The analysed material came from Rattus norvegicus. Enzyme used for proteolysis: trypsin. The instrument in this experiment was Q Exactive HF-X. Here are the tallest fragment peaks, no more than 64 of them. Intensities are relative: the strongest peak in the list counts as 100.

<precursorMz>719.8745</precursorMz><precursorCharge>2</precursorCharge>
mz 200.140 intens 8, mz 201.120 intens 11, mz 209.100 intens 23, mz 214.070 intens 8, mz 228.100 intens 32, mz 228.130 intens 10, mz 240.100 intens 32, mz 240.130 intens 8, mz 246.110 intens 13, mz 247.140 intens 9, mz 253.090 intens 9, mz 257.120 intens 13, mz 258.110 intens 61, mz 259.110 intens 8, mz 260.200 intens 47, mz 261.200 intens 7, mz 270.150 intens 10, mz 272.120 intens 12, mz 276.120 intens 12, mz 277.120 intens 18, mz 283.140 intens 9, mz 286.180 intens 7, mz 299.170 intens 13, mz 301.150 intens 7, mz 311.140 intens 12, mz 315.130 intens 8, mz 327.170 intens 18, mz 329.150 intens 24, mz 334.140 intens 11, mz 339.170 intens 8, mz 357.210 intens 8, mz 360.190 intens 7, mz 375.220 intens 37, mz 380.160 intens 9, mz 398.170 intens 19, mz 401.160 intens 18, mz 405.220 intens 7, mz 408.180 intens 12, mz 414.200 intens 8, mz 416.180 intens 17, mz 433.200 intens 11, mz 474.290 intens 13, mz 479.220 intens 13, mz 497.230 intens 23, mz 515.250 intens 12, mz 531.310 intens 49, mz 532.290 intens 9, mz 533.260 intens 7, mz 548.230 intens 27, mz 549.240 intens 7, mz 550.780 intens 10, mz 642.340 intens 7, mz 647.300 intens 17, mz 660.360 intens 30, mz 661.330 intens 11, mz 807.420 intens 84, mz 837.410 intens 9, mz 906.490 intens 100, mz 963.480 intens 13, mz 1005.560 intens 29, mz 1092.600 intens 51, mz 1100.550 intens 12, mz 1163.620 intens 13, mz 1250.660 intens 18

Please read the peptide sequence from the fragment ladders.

Taking the precursor at m/z 719.8745 with its charge of 2+, we get a neutral mass of 1437.734 Da.

y series | from C-terminus | start H2O + H+ (19.018):
y2 260.200: +241.182 = possibly K + L/I (order not shown)
y3 375.220: +115.020 = D
y4 474.290: +99.070 = V
y5 531.310: +57.020 = G
y6 660.360: +129.050 = E
y7 807.420: +147.060 = F
y8 906.490: +99.070 = V
y9 1005.560: +99.070 = V
y10 1092.600: +87.040 = S
y11 1163.620: +71.020 = A
y12 1250.660: +87.040 = S
Remainder from the last y ion to MH+: 188.08 = possibly G + M, or S + T (order not shown)

For the b series, read from the N-terminus and start from a proton (1.007):
b ion 276.120: +275.113 = possibly F + Q, or K + M(+15.99), or M(+15.99) + Q (order not shown)
b ion 533.260: +257.140 = possibly E + K, or R + T (order not shown)

What the steps support is [188.08 Da]SASVVFEGVD[241.182 Da]; they leave the rest open.

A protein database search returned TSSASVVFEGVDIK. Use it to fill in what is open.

188.08: TS, 188.080 by calculation
241.182: IK, 241.179 by calculation
Its calculated mass is 1437.735 Da, and the precursor gives 1437.734.

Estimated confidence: confident, 99%
Peak annotations: 260.200: y2 | 375.220: y3 | 474.290: y4 | 531.310: y5 | 660.360: y6 | 807.420: y7 | 906.490: y8 | 1005.560: y9 | 1092.600: y10 | 1163.620: y11 | 1250.660: y12 | 276.120: b3 | 533.260: b6 | 357.210: y3-H2O | 642.340: y6-H2O | 258.110: b3-H2O | 329.150: b4-H2O | 416.180: b5-H2O | 515.250: b6-H2O | 246.110: int. SSA | 277.120: int. FE | 334.140: int. FEG